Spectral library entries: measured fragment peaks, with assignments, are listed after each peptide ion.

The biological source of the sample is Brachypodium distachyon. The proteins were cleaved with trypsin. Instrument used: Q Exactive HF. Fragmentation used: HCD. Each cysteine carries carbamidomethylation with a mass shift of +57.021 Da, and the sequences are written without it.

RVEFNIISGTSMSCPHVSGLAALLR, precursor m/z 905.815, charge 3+
m=110.072 h=20 = Imm-H
m=112.076 h=14
m=120.081 h=39 = b2-NH3²⁺
m=129.102 h=81
m=130.065 h=17
m=133.043 h=17 = Imm-C(cam)
m=136.076 h=27
m=147.113 h=29
m=155.081 h=12
m=159.079 h=11
m=159.092 h=70
m=166.061 h=11
m=173.129 h=14
m=175.119 h=42 = y1
m=183.149 h=13
m=189.069 h=11
m=207.124 h=24
m=211.144 h=10
m=214.118 h=19
m=215.138 h=11
m=226.121 h=13
m=235.118 h=42
m=288.203 h=18 = y2
m=302.645 h=93
m=414.270 h=19
m=444.134 h=11
m=518.815 h=16 = y10²⁺
m=543.364 h=11 = y5
m=567.340 h=24 = y11²⁺
m=594.310 h=11 = b11-NH3²⁺
m=614.244 h=11
m=676.324 h=11
m=686.260 h=21
m=713.465 h=24 = y7
m=720.376 h=27
m=759.411 h=31 = b6
m=800.501 h=100 = y8
m=872.488 h=25 = b7
m=882.388 h=38
m=885.436 h=12
m=888.415 h=12
m=894.934 h=15
m=899.564 h=54 = y9
m=899.778 h=17
m=900.135 h=16 = prec-NH3³⁺
m=900.586 h=16
m=907.456 h=24
m=908.923 h=11 = b16²⁺
m=909.421 h=24
m=958.462 h=12 = b17²⁺
m=959.503 h=14
m=1036.621 h=23 = y10
m=1133.685 h=56 = y11
m=1140.648 h=14
m=1186.568 h=11
m=1200.570 h=15
m=1293.695 h=12 = y12
m=1335.671 h=13 = b12
m=1380.721 h=12 = y13
m=1422.667 h=16
m=1495.609 h=21
m=1554.747 h=16
m=1582.719 h=24 = b14
m=1584.685 h=11
Confidence: near certain